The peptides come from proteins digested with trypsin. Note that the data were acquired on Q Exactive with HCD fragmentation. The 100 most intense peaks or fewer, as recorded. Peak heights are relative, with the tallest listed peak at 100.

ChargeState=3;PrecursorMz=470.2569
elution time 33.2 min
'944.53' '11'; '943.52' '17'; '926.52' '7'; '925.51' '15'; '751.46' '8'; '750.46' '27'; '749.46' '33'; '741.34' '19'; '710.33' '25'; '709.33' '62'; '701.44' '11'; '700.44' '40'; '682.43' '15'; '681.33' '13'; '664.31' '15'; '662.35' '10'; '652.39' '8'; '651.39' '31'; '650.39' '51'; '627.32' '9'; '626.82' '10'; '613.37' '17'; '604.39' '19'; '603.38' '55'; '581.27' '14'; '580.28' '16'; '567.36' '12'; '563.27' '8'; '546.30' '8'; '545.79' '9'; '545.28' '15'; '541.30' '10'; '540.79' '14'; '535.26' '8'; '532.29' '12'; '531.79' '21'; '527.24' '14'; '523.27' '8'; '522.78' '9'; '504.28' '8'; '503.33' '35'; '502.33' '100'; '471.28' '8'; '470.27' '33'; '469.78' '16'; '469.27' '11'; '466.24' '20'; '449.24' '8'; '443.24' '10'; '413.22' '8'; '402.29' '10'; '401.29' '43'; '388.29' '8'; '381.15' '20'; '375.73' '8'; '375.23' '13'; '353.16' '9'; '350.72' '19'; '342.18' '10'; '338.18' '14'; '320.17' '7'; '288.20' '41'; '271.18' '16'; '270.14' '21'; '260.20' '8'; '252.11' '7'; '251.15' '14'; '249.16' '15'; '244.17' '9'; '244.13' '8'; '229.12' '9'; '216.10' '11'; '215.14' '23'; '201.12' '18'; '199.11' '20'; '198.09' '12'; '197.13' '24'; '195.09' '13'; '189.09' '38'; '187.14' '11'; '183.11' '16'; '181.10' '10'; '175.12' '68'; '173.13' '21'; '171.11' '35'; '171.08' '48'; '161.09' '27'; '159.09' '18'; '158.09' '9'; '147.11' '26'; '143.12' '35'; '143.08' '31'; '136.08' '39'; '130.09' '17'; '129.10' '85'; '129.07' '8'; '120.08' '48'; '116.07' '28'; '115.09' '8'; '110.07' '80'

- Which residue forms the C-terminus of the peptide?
  Arginine, R.

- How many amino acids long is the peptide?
  Its length is 13 residues.

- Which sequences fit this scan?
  {"(+57.02)-ASLHGGEPTTIIR": 0.85}

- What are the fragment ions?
  175.12: y1+; 288.20: y2+; 401.29: y3+; 502.33: y4+; 603.38: y5+; 700.44: y6+; 350.72: y6++; 943.52: y9+; 540.79: y10++; 129.07: b1+; 216.10: b2+; 466.24: b4+; 580.28: b6+; 709.33: b7+; 158.09: y1-NH3+; 271.18: y2-NH3+; 925.51: y9-H2O+; 531.79: y10-H2O++; 198.09: b2-H2O+; 681.33: a7+; 252.11: int. HGG; 320.17: int. SLH-H2O; 338.18: int. SLH; 110.07: Imm-H; 402.29: y3+ iso1; 503.33: y4+ iso1; 532.29: y10-H2O++ iso1; 541.30: y10++ iso1; 604.39: y5+ iso1; 701.44: y6+ iso1; 710.33: b7+ iso1; 926.52: y9-H2O+ iso1; 944.53: y9+ iso1